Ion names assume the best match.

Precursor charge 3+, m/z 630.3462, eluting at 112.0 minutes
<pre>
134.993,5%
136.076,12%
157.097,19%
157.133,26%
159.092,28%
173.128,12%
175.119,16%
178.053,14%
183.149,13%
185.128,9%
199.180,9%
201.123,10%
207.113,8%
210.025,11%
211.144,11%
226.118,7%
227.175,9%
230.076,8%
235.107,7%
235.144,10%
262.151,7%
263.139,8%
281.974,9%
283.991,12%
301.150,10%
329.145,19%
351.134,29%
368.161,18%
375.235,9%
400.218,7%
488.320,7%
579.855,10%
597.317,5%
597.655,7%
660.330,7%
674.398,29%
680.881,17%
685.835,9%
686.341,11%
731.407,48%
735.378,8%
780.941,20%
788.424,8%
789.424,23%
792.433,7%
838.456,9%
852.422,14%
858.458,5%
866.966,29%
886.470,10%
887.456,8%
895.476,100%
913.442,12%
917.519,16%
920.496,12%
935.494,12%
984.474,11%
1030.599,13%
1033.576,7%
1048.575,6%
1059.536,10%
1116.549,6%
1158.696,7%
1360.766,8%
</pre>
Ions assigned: y16^2 (895.48), y12^2 (731.41), y15^2 (866.97), y5 (674.40), immonium W (159.09), y6 (789.42), y13^2 (780.94), b4 (329.15), b2 (157.10), y11^2 (680.88), y1 (175.12), y7 (917.52), y8 (1030.60), internal VT-CO (173.13), y9^2 (579.86), internal VT (201.12), a4 (301.15), y16-H2O^2 (886.47), internal LI (227.18), internal LI-CO (199.18), y14^2 (838.46), y3 (375.24), internal GGD (230.08), y11 (1360.77), y2 (262.15), y4 (488.32), y9 (1158.70), y16^3 13C (597.66), y16^3 (597.32), y15-NH3^2 (858.46)
Call: VGGDVTSDKLKDWLISR
How sure: very likely
Mods: none
Molecular formula: C83H137N23O27
Monoisotopic mass: 1888.0054 Da
Error: +6.0 ppm
Explained intensity: 59%
Bond coverage: 15 of 16
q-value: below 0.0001
Residues whose order the peaks leave open: S7-D8

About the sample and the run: Species listed for the study: Homo sapiens and Mus musculus. Proteolysis: trypsin. Instrument used: Q Exactive.